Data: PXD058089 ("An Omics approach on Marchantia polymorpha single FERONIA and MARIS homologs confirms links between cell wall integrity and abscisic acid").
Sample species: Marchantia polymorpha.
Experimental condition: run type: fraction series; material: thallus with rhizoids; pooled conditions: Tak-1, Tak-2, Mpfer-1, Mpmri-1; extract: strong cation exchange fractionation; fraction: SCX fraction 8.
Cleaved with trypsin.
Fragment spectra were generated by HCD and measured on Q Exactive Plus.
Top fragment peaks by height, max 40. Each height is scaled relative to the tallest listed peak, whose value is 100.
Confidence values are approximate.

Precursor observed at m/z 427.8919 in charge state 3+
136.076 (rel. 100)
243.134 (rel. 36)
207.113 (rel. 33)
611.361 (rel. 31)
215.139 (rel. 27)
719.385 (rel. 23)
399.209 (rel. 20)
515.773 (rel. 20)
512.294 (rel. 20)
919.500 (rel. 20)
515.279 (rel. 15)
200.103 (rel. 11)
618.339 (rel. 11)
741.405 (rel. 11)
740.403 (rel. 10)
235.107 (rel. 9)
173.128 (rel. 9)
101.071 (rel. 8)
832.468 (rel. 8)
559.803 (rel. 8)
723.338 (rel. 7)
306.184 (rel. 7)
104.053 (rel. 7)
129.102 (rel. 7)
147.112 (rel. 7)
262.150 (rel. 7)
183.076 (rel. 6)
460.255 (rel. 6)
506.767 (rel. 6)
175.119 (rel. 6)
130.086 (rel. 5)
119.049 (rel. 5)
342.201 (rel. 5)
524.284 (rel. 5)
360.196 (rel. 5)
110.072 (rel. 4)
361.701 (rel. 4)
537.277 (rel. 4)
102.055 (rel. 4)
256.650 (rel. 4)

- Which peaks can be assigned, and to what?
  136.08: imm. Y; 207.11: a2; 215.14: internal LT; 719.39: y6; 515.77: y9-NH3^2; 919.50: y8; 515.28: y9-H2O^2; 200.10: internal AQ; 618.34: y5; 235.11: b2; 101.07: imm. Q; 832.47: y7; 559.80: y10^2; 104.05: imm. M; 129.10: y1-H2O; 147.11: y1; 460.26: y8^2; 130.09: y1-NH3; 524.28: y9^2; 360.20: y6^2

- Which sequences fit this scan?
  YAQSLTSRPMK
Conf.: 99%
Competing matches: none in contention

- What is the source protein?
  5-methyltetrahydropteroyltriglutamate--homocysteine S-methyltransferase (Mp_1g04570, A0AAF6ALH6), residues 625 to 635 (shared; other genes: 1).

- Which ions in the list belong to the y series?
  y1, y5, y6, y7, y8, y9 and y10.